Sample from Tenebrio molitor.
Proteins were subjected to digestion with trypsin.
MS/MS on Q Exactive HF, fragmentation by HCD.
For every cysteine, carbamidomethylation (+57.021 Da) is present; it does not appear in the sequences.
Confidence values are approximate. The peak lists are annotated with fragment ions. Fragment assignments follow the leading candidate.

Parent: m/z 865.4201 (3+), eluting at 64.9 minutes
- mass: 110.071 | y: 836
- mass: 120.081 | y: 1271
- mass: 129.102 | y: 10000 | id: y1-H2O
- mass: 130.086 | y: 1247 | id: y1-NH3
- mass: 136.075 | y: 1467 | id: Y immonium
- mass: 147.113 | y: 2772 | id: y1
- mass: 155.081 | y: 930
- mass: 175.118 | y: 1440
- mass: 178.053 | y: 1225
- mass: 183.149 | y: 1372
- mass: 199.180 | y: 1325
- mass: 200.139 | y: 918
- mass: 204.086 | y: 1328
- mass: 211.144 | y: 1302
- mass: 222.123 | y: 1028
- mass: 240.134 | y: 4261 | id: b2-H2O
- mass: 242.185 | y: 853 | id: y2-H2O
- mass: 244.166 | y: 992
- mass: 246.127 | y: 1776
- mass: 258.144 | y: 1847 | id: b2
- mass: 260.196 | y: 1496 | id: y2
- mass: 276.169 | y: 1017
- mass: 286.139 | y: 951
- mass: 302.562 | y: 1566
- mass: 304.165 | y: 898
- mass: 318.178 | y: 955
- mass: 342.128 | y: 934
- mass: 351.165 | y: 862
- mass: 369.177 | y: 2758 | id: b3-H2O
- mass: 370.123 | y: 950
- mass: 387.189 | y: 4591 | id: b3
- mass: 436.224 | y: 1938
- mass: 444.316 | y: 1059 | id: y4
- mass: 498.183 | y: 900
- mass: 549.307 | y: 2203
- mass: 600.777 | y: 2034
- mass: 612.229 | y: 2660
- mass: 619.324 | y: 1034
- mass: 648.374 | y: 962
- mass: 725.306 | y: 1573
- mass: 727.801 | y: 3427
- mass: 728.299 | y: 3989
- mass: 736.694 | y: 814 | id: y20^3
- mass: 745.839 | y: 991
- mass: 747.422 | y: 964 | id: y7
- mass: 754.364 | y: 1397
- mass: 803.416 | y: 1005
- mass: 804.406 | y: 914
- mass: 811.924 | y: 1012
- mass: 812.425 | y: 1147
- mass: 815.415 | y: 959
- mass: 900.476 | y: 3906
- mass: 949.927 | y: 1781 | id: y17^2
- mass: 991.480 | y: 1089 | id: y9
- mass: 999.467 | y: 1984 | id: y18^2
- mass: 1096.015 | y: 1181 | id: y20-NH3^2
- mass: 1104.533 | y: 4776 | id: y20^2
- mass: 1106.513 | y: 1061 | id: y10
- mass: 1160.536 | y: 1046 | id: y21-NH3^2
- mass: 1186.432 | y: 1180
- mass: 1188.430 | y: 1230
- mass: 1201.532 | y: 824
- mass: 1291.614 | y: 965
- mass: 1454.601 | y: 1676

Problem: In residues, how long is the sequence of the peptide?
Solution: Its length is 23 residues.

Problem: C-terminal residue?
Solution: Lysine (K)

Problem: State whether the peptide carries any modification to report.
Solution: No modification to report.

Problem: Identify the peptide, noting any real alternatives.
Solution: EKEPIVNNTDYGKDEDSSEALLK - 0.99